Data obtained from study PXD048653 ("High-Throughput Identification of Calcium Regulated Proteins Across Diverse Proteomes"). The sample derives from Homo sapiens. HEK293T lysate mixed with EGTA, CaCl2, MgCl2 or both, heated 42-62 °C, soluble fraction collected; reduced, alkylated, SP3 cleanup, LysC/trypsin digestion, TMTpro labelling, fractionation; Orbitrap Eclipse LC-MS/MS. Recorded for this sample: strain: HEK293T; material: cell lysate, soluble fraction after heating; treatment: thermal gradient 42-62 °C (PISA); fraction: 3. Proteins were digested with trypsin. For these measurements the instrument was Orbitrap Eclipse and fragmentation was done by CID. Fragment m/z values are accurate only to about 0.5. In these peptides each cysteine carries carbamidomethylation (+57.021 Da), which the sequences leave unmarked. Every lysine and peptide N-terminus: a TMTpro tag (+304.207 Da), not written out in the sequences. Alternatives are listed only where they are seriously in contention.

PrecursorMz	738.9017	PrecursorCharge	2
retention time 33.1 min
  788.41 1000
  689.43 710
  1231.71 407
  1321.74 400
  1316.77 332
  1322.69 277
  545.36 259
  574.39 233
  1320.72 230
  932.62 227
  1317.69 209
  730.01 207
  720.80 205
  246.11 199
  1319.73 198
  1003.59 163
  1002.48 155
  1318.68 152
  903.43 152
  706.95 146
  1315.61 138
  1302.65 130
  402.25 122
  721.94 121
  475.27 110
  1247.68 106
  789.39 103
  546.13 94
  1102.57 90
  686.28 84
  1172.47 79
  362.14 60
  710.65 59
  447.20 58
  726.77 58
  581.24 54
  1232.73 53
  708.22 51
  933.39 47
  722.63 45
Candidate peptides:
  GLVDGGEAVEAR (confident)
Molecular formula: C56[13C]7H106N16[15N]2O22; Calculated monoisotopic mass: 1475.7905 Da; Precursor mass error: -1.1 ppm; Explained intensity: 57%; Bonds covered: 9 of 11; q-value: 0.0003; From protein: Cingulin (CGN, Q9P2M7); Residues: 751-762; Precursor neutral mass: 1475.789 Da; Residues the ladder does not order: G5-E7
Peak assignments:
  788.41 1000 y8
  689.43 710 b4
  1231.71 407 b10
  1321.74 400 ?
  1316.77 332 ?
  1322.69 277 ?
  545.36 259 y5
  574.39 233 b3
  1320.72 230 ?
  932.62 227 b7
  1317.69 209 ?
  730.01 207 parent-H2O++
  720.80 205 ?
  246.11 199 y2
  1319.73 198 ?
  1003.59 163 b8
  1002.48 155 y10
  1318.68 152 ?
  903.43 152 y9
  706.95 146 ?
  1315.61 138 ?
  1302.65 130 b11
  402.25 122 ?
  721.94 121 ?
  475.27 110 b2
  1247.68 106 ?
  789.39 103 y8 isotope
  546.13 94 ?
  1102.57 90 b9
  686.28 84 ?
  1172.47 79 ?
  362.14 60 b1
  710.65 59 ?
  447.20 58 a2
  726.77 58 ?
  581.24 54 ?
  1232.73 53 b10 isotope
  708.22 51 ?
  933.39 47 ?
  722.63 45 ?